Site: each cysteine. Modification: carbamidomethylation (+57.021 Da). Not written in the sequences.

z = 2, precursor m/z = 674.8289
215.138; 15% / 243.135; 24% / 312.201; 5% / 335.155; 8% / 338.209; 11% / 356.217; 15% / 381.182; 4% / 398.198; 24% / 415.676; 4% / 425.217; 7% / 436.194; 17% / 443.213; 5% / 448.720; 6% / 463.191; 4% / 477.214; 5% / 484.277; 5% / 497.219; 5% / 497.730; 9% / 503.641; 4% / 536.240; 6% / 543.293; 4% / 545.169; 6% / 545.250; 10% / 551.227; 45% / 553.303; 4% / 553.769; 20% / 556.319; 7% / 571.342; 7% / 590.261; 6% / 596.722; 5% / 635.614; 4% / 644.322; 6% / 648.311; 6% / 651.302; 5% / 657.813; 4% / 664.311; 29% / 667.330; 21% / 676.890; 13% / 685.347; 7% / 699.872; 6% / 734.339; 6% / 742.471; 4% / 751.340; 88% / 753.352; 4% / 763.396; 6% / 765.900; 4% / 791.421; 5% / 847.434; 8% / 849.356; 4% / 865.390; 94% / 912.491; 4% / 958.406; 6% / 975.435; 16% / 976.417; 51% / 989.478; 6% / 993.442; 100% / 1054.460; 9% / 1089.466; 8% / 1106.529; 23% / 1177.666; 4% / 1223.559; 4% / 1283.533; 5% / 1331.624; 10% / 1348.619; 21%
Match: ELIQNSIDTCR (confidence 99%)
PTMs: only the fixed ones; Precursor mass error: -1.5 ppm; Matched intensity: 68%; Bonds covered: 8 of 10; From protein: Molecular chaperone HSP90 family-like protein (Fjoh_2572, A5FGS4); Species: Flavobacterium johnsoniae; Measured neutral mass: 1347.643 Da
Peak labels: 993.442 [y8]; 865.390 [y7]; 751.340 [y6]; 976.417 [y8-17]; 551.227 [y4]; 664.311 [y5]; 243.135 [b2]; 1106.529 [y9]; 667.330 [b6-18]; 553.769 [y9^2]; 436.194 [y3]; 975.435 [y8-18]; 356.217 [b3]; 215.138 [a2]; 338.209 [b3-18]; 545.250 [y9-17^2]; 335.155 [y2]; 685.347 [b6]; 484.277 [b4]; 497.219 [y8^2]

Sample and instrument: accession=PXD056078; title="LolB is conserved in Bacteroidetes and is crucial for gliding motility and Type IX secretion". Species of origin: Flavobacterium johnsoniae. The protease here was trypsin. The instrument in this experiment was timsTOF Pro.